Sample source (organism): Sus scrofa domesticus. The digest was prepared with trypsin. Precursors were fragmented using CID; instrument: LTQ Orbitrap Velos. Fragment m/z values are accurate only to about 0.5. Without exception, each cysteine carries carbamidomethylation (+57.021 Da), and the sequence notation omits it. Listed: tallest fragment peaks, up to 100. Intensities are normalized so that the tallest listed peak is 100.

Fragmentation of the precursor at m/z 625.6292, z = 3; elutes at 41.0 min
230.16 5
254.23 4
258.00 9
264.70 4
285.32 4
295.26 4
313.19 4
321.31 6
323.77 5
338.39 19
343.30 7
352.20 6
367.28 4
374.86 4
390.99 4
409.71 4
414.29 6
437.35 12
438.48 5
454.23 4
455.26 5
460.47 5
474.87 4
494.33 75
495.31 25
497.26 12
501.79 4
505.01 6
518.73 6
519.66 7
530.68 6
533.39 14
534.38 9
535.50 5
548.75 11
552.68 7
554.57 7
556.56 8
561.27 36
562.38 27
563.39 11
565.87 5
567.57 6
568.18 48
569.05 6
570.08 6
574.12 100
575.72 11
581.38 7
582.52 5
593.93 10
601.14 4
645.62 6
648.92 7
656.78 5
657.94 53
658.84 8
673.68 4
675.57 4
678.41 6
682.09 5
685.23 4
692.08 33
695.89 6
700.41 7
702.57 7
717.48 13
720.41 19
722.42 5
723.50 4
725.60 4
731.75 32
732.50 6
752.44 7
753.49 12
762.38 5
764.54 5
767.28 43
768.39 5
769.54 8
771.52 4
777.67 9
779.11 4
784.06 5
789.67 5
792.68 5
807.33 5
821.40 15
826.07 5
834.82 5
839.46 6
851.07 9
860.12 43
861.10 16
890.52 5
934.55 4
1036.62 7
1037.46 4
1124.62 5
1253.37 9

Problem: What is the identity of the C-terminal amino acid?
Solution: Arginine [R].

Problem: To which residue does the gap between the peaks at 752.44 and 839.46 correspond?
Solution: gap=87.02; residue=serine (S); residue mass=87.03

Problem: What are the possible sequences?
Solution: GVWAM(+15.99)PSKYSEEGVYR
Match confidence: 99%
Not ruled out: none close

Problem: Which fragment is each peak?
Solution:
y2: 338.39
y4: 494.33
y6: 752.44
y7: 839.46
y8^2+: 501.79
y9^2+: 565.87
y11^2+: 657.94
y12^2+: 731.75
y13^2+: 767.28
y14^2+: 860.12
b3: 343.30
b4: 414.29
b5: 561.27
b9: 1036.62
b14^2+: 769.54
y7-18: 821.40
a5: 533.39
a7: 717.48
y3 or b8^2+: 437.35
b15^2+ or y14-18^2+: 851.07
y4 isotope: 495.31
b9 isotope: 1037.46

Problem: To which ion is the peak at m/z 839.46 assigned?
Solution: The peak at m/z 839.46 is assigned to y7, which represents the last 7 residues (SEEGVYR), charge 1+.

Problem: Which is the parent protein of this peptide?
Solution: Palmitoyl-protein thioesterase ABHD10, mitochondrial (A0A8D1CBL3), residues 205 to 220 (shared; other genes: 5).

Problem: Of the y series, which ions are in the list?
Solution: y2, y4, y6, y7, y8, y9, y11, y12, y13 and y14.